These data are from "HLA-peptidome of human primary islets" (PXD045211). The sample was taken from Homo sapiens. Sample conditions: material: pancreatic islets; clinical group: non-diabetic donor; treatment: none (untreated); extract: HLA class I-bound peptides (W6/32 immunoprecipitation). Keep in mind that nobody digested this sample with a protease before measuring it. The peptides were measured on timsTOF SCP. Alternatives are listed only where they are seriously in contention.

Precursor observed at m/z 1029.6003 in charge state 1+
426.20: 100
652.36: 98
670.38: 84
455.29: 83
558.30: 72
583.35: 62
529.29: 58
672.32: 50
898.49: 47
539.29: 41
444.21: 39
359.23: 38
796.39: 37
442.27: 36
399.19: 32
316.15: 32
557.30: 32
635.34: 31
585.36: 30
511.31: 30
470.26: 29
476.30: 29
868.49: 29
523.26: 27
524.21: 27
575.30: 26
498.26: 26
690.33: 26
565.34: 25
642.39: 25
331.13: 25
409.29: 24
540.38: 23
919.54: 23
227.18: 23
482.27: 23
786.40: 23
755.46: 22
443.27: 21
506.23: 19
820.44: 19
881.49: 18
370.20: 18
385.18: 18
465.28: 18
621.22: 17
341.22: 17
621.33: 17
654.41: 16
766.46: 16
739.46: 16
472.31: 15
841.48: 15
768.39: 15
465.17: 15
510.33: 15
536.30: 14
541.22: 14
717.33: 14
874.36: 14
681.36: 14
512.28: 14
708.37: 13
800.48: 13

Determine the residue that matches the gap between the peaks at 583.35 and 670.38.
Measured gap 87.03 versus residue mass 87.03: a match to serine (S).

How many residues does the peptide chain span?
Residue count: 9.

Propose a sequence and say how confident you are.
#1 ILLDQSLDL 0.99

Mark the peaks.
652.36 → b6-H2O
670.38 → b6
455.29 → b4
558.30 → y5-NH3
583.35 → b5
672.32 → y6-H2O
898.49 → b8
444.21 → int. LDQS
316.15 → int. SLD
557.30 → y5-H2O
470.26 → int. LLDQ
575.30 → y5
690.33 → y6
565.34 → b5-H2O
642.39 → a6
331.13 → int. DQS
227.18 → b2
786.40 → y7-NH3
881.49 → b8-NH3
766.46 → b7-NH3

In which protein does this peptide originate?
Nucleoporin NUP188 (NUP188, Q5SRE5), residues 1575 to 1583.